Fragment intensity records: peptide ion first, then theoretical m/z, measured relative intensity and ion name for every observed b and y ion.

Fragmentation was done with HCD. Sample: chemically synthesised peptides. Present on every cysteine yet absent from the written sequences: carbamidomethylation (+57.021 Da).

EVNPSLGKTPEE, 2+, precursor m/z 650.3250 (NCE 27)
x 148.060; i 366; annotation y1,
x 229.118; i 154; annotation b2,
x 343.161; i 341; annotation b3,
x 374.156; i 368; annotation y3,
x 479.248; i 671; annotation y9++,
x 536.269; i 407; annotation y10++,
x 660.320; i 642; annotation y6,
x 773.404; i 233; annotation y7,
x 860.436; i 241; annotation y8,
x 926.494; i 228; annotation b9,
x 957.489; i 999; annotation y9,
x 1071.532; i 183; annotation y10

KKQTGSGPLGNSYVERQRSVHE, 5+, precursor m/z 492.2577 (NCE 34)
x 129.102; i 812; annotation b2++,
x 148.060; i 319; annotation y1,
x 257.197; i 37; annotation b2,
x 272.166; i 32; annotation b5++,
x 285.119; i 94; annotation y2,
x 304.498; i 44; annotation y7+++,
x 315.682; i 18; annotation b6++,
x 344.193; i 74; annotation b7++,
x 385.256; i 13; annotation b3,
x 392.719; i 54; annotation b8++,
x 434.890; i 14; annotation y10+++,
x 449.261; i 14; annotation b9++,
x 456.244; i 79; annotation y7++,
x 463.901; i 68; annotation y11+++,
x 471.220; i 20; annotation y4,
x 477.772; i 31; annotation b10++,
x 501.915; i 101; annotation y12+++,
x 516.267; i 19; annotation b15+++,
x 520.765; i 41; annotation y8++,
x 520.922; i 443; annotation y13+++,
x 534.793; i 24; annotation b11++,
x 558.617; i 276; annotation y14+++,
x 570.299; i 173; annotation y9++,
x 578.309; i 23; annotation b12++,
x 590.968; i 249; annotation y15+++,
x 609.975; i 69; annotation y16+++,
x 627.321; i 19; annotation y5,
x 651.831; i 214; annotation y10++,
x 687.378; i 139; annotation b7,
x 695.347; i 373; annotation y11++,
x 752.369; i 206; annotation y12++,
x 755.379; i 31; annotation y6,
x 780.879; i 999; annotation y13++,
x 837.421; i 363; annotation y14++,
x 885.948; i 25; annotation y15++

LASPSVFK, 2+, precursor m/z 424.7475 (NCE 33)
x 147.113; i 244; annotation y1,
x 185.128; i 930; annotation b2,
x 272.160; i 96; annotation b3,
x 289.171; i 201; annotation y5++,
x 294.181; i 632; annotation y2,
x 332.687; i 73; annotation y6++,
x 393.250; i 172; annotation y3,
x 480.282; i 257; annotation y4,
x 577.334; i 684; annotation y5,
x 664.366; i 999; annotation y6,
x 735.404; i 723; annotation y7

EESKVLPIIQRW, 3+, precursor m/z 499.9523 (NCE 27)
x 205.097; i 8; annotation y1,
x 245.132; i 9; annotation y3++,
x 259.092; i 23; annotation b2,
x 301.674; i 107; annotation y4++,
x 343.690; i 6; annotation b6++,
x 346.124; i 4; annotation b3,
x 361.198; i 55; annotation y2,
x 392.216; i 73; annotation b7++,
x 406.742; i 353; annotation y6++,
x 448.758; i 10; annotation b8++,
x 463.285; i 18; annotation y7++,
x 474.219; i 16; annotation b4,
x 489.257; i 524; annotation y3,
x 573.288; i 43; annotation b5,
x 576.866; i 7; annotation y9++,
x 602.341; i 999; annotation y4,
x 620.382; i 57; annotation y10++,
x 647.380; i 7; annotation b11++,
x 684.904; i 11; annotation y11++,
x 686.372; i 101; annotation b6,
x 715.425; i 214; annotation y5,
x 783.425; i 26; annotation b7,
x 812.478; i 318; annotation y6,
x 896.509; i 89; annotation b8,
x 925.562; i 14; annotation y7,
x 1009.593; i 3; annotation b9,
x 1024.630; i 7; annotation y8

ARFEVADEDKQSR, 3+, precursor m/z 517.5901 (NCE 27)
x 175.119; i 97; annotation y1,
x 195.608; i 23; annotation y3++,
x 228.146; i 62; annotation b2,
x 252.632; i 47; annotation b4++,
x 259.656; i 689; annotation y4++,
x 262.151; i 219; annotation y2,
x 302.166; i 38; annotation b5++,
x 317.169; i 999; annotation y5++,
x 337.685; i 62; annotation b6++,
x 375.214; i 23; annotation b3,
x 381.691; i 877; annotation y6++,
x 390.210; i 729; annotation y3,
x 395.198; i 64; annotation b7++,
x 439.204; i 339; annotation y7++,
x 459.719; i 31; annotation b8++,
x 474.723; i 264; annotation y8++,
x 504.257; i 564; annotation b4,
x 524.257; i 211; annotation y9++,
x 581.280; i 19; annotation b10++,
x 588.778; i 43; annotation y10++,
x 603.325; i 622; annotation b5,
x 633.331; i 435; annotation y5,
x 645.310; i 71; annotation b11++,
x 662.312; i 257; annotation y11++,
x 674.362; i 392; annotation b6,
x 688.826; i 41; annotation b12++,
x 762.374; i 186; annotation y6,
x 789.389; i 965; annotation b7,
x 877.401; i 235; annotation y7,
x 918.432; i 352; annotation b8,
x 948.438; i 94; annotation y8,
x 1033.458; i 356; annotation b9,
x 1161.553; i 25; annotation b10

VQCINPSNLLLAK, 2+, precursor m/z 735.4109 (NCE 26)
x 147.113; i 54; annotation y1,
x 218.150; i 113; annotation y2,
x 228.134; i 590; annotation b2,
x 331.234; i 118; annotation y3,
x 388.165; i 692; annotation b3,
x 444.318; i 66; annotation y4,
x 485.290; i 10; annotation y9++,
x 501.249; i 111; annotation b4,
x 557.402; i 37; annotation y5,
x 615.292; i 127; annotation b5,
x 621.847; i 171; annotation y11++,
x 671.445; i 26; annotation y6,
x 685.877; i 117; annotation y12++,
x 758.477; i 48; annotation y7,
x 799.377; i 9; annotation b7,
x 855.530; i 999; annotation y8,
x 913.420; i 5; annotation b8,
x 969.573; i 859; annotation y9,
x 1026.504; i 28; annotation b9,
x 1082.657; i 398; annotation y10,
x 1139.588; i 26; annotation b10,
x 1242.688; i 820; annotation y11,
x 1252.672; i 18; annotation b11

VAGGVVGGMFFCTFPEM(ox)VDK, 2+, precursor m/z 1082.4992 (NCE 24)
x 147.113; i 67; annotation y1,
x 262.140; i 128; annotation y2,
x 285.156; i 462; annotation b4,
x 361.208; i 58; annotation y3,
x 384.224; i 854; annotation b5,
x 483.293; i 439; annotation b6,
x 508.244; i 94; annotation y4,
x 540.314; i 118; annotation b7,
x 728.376; i 188; annotation b9,
x 734.339; i 999; annotation y6,
x 875.444; i 209; annotation b10,
x 881.407; i 215; annotation y7,
x 890.891; i 209; annotation y15++,
x 968.936; i 69; annotation y17++,
x 982.455; i 234; annotation y8,
x 997.446; i 146; annotation y18++,
x 1022.513; i 120; annotation b11,
x 1142.486; i 390; annotation y9,
x 1182.543; i 79; annotation b12,
x 1283.591; i 73; annotation b13,
x 1289.554; i 458; annotation y10,
x 1430.660; i 167; annotation b14,
x 1436.622; i 516; annotation y11,
x 1567.663; i 149; annotation y12,
x 1624.684; i 284; annotation y13,
x 1681.706; i 743; annotation y14,
x 1780.774; i 333; annotation y15

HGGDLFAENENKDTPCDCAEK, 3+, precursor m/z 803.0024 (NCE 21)
x 147.113; i 250; annotation y1,
x 195.088; i 446; annotation b2,
x 367.136; i 381; annotation b4,
x 440.170; i 149; annotation y7++,
x 480.220; i 297; annotation b5,
x 507.223; i 662; annotation y4,
x 612.255; i 137; annotation y10++,
x 627.289; i 260; annotation b6,
x 669.277; i 404; annotation y11++,
x 714.313; i 780; annotation b13++,
x 764.837; i 999; annotation b14++,
x 790.819; i 512; annotation y13++,
x 827.368; i 451; annotation b8,
x 879.333; i 781; annotation y7,
x 950.892; i 758; annotation b17++,
x 964.393; i 268; annotation y16++,
x 980.381; i 472; annotation y8,
x 1020.935; i 305; annotation y17++,
x 1070.454; i 229; annotation b10,
x 1095.408; i 637; annotation y9,
x 1106.960; i 403; annotation y19++,
x 1130.947; i 308; annotation b20++,
x 1135.470; i 966; annotation y20++

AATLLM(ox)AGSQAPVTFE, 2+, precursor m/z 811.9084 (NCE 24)
x 143.081; i 7; annotation b2,
x 148.060; i 105; annotation y1,
x 244.129; i 55; annotation b3,
x 295.129; i 725; annotation y2,
x 357.213; i 79; annotation b4,
x 396.177; i 424; annotation y3,
x 470.297; i 100; annotation b5,
x 495.245; i 22; annotation y4,
x 592.298; i 782; annotation y5,
x 617.333; i 183; annotation b6,
x 663.335; i 162; annotation y6,
x 688.370; i 149; annotation b7,
x 745.391; i 79; annotation b8,
x 791.393; i 24; annotation y7,
x 832.423; i 65; annotation b9,
x 878.425; i 13; annotation y8,
x 935.447; i 53; annotation y9,
x 960.482; i 204; annotation b10,
x 1006.484; i 79; annotation y10,
x 1031.519; i 999; annotation b11,
x 1128.572; i 13; annotation b12,
x 1153.519; i 52; annotation y11,
x 1227.640; i 233; annotation b13,
x 1266.604; i 33; annotation y12,
x 1328.688; i 150; annotation b14

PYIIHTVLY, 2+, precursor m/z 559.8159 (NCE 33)
x 182.081; i 411; annotation y1,
x 261.123; i 364; annotation b2,
x 295.165; i 385; annotation y2,
x 312.679; i 326; annotation b5++,
x 363.203; i 999; annotation b6++,
x 374.207; i 242; annotation b3,
x 412.737; i 297; annotation b7++,
x 469.279; i 81; annotation b8++,
x 487.292; i 112; annotation b4,
x 624.350; i 209; annotation b5,
x 632.340; i 127; annotation y5,
x 725.398; i 205; annotation b6,
x 745.424; i 49; annotation y6,
x 824.466; i 247; annotation b7,
x 858.508; i 75; annotation y7,
x 937.551; i 78; annotation b8,
x 1021.572; i 94; annotation y8